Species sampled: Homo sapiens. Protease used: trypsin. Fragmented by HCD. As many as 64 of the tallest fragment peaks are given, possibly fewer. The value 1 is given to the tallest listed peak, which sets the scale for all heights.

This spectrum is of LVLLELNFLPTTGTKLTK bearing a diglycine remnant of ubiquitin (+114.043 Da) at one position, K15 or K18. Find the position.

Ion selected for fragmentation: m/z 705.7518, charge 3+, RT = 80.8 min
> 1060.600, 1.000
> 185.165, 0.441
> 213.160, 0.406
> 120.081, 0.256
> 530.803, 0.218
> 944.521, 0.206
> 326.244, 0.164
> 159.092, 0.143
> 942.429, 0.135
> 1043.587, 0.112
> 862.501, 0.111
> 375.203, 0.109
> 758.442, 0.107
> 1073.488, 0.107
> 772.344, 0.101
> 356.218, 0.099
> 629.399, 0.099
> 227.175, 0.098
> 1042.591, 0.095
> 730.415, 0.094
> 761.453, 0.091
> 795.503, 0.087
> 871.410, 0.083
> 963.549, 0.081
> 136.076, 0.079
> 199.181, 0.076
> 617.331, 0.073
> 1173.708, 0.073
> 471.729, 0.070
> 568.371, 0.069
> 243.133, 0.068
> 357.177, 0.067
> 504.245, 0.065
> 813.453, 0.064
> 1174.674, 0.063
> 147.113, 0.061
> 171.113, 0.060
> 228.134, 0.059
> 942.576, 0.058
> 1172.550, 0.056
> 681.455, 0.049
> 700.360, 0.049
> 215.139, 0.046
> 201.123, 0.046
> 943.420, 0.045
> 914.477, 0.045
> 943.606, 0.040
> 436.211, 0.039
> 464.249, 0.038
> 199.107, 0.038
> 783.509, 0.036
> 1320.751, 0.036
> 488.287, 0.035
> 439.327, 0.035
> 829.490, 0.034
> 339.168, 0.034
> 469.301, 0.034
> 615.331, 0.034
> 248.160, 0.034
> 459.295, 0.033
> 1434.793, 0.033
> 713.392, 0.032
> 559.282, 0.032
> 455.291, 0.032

site: K15 | peptide: LVLLELNFLPTTGTK(gg)LTK. Ion evidence (y1 at 147.113 and y2 at 248.160) fits K15, not K18.

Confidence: 0.98
Interpreted peaks:
120.081	imm(F)
147.113	y1
171.113	internal PT-CO
185.165	a2
199.107	internal PT
199.181	internal LL-CO
213.160	b2
215.139	internal LT
227.175	internal LL
228.134	internal LN
243.133	internal LE
248.160	y2
326.244	b3
339.168	internal ELN-H2O
356.218	internal LLE
357.177	internal ELN
375.203	internal LNF
439.327	b4
455.291	internal VLLE
469.301	internal LLEL
488.287	internal LNFL
504.245	internal ELNF
530.803	y9++
568.371	b5
681.455	b6
700.360	internal PTTGTK(gg)
761.453	y6
795.503	b7
862.501	y7
942.576	b8
963.549	y8
1042.591	y9-H2O
1043.587	y9-H2O M+1
1060.600	y9
1320.751	y11
1434.793	y12